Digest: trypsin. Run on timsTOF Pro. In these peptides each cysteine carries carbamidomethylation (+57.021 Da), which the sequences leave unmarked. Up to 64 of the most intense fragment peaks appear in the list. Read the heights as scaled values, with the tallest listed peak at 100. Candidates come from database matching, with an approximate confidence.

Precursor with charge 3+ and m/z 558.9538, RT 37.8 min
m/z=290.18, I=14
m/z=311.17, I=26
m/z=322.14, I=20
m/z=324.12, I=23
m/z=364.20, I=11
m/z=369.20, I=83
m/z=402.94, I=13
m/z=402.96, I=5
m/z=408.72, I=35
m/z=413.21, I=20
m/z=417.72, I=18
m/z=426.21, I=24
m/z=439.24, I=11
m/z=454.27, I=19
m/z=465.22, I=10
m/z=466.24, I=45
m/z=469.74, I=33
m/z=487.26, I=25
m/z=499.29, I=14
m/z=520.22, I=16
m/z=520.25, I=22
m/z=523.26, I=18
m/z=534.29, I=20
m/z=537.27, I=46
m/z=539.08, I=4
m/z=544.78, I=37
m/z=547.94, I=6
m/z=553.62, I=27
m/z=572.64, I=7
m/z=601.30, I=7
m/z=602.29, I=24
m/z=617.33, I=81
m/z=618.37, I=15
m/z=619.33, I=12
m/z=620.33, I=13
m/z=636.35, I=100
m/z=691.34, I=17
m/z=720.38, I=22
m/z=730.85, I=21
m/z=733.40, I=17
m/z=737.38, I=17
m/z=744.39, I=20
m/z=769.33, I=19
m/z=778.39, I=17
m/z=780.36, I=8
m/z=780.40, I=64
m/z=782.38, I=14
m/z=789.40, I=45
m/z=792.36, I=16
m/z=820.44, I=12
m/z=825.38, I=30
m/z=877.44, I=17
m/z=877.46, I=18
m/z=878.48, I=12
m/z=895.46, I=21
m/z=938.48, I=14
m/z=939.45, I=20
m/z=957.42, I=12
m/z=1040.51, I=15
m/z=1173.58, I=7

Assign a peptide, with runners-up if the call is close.
THNLAVTSAYNLNEK [0.99]

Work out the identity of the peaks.
internal-SAY: 322.14
b7^2+: 369.20
y7^2+: 426.21
b9-18^2+: 439.24
b4: 466.24
y8^2+: 469.74
y9^2+: 520.25
b5: 537.27
y5: 617.33
b6: 636.35
b13-18^2+: 691.34
b7: 737.38
y14-18^2+: 778.39
y6: 780.40
b9-18: 877.46
b9: 895.46
b10-18: 1040.51

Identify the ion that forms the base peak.
m/z 636.35 is b6: the first 6 residues (THNLAV), charge 1+.

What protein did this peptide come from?
isocitrate dehydrogenase (NADP(+)) (SAMN05444388_10680, A0A1M5PWA5), residues 666 to 680.

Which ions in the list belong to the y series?
y5, y6, y7, y8 and y9.